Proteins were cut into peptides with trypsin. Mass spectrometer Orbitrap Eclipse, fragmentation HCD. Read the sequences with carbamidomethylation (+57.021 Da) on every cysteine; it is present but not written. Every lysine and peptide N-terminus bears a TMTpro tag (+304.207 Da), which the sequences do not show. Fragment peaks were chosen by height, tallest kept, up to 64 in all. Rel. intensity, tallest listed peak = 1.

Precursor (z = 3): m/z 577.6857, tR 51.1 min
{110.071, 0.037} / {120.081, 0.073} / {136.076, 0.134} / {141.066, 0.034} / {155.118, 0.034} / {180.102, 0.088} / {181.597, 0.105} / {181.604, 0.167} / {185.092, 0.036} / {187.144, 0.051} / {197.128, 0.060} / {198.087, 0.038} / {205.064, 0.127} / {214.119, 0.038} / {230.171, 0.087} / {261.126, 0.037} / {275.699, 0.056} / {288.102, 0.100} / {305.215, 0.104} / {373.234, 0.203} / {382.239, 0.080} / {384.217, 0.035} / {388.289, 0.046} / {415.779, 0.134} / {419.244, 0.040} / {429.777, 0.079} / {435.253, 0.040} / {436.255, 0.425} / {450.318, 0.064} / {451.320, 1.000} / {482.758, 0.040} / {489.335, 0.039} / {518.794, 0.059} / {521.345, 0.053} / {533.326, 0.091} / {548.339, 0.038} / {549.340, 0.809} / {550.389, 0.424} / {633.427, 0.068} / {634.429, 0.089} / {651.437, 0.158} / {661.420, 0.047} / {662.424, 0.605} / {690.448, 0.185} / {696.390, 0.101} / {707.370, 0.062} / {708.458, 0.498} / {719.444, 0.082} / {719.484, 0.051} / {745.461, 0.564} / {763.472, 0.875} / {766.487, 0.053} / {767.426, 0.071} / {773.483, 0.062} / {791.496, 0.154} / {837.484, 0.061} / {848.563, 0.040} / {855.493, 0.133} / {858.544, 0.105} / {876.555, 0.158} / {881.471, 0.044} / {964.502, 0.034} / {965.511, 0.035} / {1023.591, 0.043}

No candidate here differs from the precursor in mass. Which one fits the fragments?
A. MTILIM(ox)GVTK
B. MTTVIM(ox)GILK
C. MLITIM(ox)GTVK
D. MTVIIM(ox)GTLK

C
Matched fragment ions of the b and y series: 8 for A, 2 for B, 12 for C and 4 for D.

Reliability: 99%
Peak assignments: 451.320 = y1+; 763.472 = b4+; 549.340 = b2+; 662.424 = b3+; 745.461 = b4-H2O+; 708.458 = y4+; 436.255 = b1+; 550.389 = y2+; 690.448 = y4-H2O+; 876.555 = b5+; 651.437 = y3+; 791.496 = y5-CH4SO+; 855.493 = y5+; 205.064 = int. M(ox)G; 858.544 = b5-H2O+; 305.215 = intact tag; 634.429 = a3+; 633.427 = y3-H2O+; 837.484 = y5-H2O+; 275.699 = y2++; 521.345 = a2+; 1023.591 = b6+; 419.244 = y5-H2O++; 848.563 = a5+; 261.126 = int. IM(ox)